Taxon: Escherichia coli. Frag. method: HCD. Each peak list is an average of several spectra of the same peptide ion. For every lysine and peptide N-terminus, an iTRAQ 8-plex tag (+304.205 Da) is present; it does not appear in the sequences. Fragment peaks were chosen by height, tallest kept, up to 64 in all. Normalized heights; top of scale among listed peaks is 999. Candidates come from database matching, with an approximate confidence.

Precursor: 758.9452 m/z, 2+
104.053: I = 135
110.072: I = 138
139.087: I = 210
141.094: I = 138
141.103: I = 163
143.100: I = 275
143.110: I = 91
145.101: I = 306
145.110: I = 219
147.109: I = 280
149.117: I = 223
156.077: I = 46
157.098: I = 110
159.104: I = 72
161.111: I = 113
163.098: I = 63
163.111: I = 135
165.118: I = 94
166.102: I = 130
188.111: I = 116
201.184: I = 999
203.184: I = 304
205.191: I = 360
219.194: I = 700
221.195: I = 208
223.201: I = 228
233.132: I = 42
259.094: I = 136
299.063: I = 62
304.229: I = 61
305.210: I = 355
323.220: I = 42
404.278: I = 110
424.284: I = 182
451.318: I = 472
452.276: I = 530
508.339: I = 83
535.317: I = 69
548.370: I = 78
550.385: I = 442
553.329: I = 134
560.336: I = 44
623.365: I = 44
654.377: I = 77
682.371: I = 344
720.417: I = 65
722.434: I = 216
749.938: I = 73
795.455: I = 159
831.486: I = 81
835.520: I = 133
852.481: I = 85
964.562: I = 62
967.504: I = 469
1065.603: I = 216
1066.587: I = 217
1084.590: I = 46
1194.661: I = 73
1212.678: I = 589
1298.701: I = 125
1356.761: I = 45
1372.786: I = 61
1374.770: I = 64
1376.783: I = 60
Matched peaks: y1 +K (451.318), y2 +V (550.385), y4 +GD (722.434), y5 +L (835.520), y6 +E (964.562), y7 +T (1065.603), b1 +F (452.276), b2 +T (553.329), b3 +E (682.371), b4 +L (795.455), b5 +G (852.481), b6 +D (967.504), b2-H2O (535.317), a1 (424.284), a3 (654.377), precursor-H2O^2 (749.938), intact tag (305.210)
Best match: FTELGDVK, 99%
Mods: only the fixed ones
Formula: C55[13C]14H113N15[15N]2O20
Theoretical neutral mass: 1515.8758 Da
Matched intensity: 33%
From protein: Uracil-DNA glycosylase (ung, P12295)
Position in protein: 50-57
Protein's organism: Escherichia coli
Order taken from the database: none